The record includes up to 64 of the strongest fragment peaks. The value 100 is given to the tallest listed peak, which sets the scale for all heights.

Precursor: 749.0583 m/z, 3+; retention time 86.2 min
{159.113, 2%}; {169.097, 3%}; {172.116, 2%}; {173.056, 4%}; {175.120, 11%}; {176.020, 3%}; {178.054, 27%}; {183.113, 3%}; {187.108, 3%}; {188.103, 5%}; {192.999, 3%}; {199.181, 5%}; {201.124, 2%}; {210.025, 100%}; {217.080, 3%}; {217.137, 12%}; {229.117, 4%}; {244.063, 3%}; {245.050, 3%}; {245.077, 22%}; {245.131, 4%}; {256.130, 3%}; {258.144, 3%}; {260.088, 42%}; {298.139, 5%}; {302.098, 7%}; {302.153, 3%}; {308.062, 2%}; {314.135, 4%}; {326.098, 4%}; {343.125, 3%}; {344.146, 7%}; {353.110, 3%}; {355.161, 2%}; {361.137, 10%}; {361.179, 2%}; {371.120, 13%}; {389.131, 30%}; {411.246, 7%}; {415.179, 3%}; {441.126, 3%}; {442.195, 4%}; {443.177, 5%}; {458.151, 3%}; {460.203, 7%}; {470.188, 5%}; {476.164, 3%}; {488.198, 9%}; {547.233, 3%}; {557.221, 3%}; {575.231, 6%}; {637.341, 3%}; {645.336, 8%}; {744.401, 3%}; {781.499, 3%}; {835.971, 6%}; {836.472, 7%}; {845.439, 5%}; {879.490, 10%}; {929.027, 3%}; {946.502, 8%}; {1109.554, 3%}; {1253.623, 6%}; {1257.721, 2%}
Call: SGDEVSPAVEPLRGTLPEHVR, 0.90
Modifications: none; Chemical formula: C96H157N29O33; Monoisotopic mass: 2244.1499 Da; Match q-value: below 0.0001; Measured neutral mass: 2244.153 Da; Stretches of unproven order: S1-D3, P7-L16, P17-E18, H19-V20
Ions assigned: 175.120: y1, 411.246: y3, 637.341: y5, 835.971: y15(2+), 879.490: y16(2+), 929.027: y17(2+), 260.088: b3, 389.131: b4, 488.198: b5, 575.231: b6, 371.120: b4-H2O, 470.188: b5-H2O, 557.221: b6-H2O, 361.137: a4, 460.203: a5, 547.233: a6, 256.130: internal-SPA, 302.098: internal-GDE, 344.146: internal-DEV, 836.472: y15(2+) isotope

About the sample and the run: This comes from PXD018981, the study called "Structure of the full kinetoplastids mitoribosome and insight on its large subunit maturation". Species listed for the study: Leishmania tarentolae and Trypanosoma cruzi cruzi. Enzyme used for proteolysis: trypsin. The instrument in this experiment was Q Exactive; ions were fragmented by HCD.